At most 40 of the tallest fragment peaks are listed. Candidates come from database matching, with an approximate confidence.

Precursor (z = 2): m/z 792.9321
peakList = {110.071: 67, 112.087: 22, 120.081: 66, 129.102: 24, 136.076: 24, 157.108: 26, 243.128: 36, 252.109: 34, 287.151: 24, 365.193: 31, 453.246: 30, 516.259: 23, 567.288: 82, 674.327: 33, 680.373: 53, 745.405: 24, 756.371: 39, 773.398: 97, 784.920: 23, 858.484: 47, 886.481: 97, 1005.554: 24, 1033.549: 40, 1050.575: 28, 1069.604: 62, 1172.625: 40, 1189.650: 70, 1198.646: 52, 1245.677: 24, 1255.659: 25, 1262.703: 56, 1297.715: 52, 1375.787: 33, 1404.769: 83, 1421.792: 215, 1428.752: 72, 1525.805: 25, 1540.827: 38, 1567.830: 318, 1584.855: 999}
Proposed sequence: RMVESAVIFRTLY (99%)
Modified residues: none | Mass error: +0.2 ppm | Explained intensity: 60% | Source protein: Regulator of nonsense transcripts 2 (UPF2, Q9HAU5) | Observed mass: 1583.850 Da
Assigned peaks: parent (1584.855); b7 (773.398); b8 (886.481); y12 (1428.752); b10 (1189.650); imm(F) (120.081); y9 (1069.604); y11 (1297.715); y10 (1198.646); a8 (858.484); b10-NH3 (1172.625); b9 (1033.549); b7-NH3 (756.371); b6 (674.327); imm(Y) (136.076); a9 (1005.554); a7 (745.405); b4 (516.259); imm(R-NH3) (112.087)

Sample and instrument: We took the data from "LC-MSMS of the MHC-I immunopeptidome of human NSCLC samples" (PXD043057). The sample derives from Homo sapiens. Conditions of this sample: material: lung tumor tissue; clinical group: non-small cell lung carcinoma; extract: MHC class I immunoprecipitation (W6/32), eluted peptides. Take into account that no protease digestion was applied to these peptides. Source instrument: orbitrap.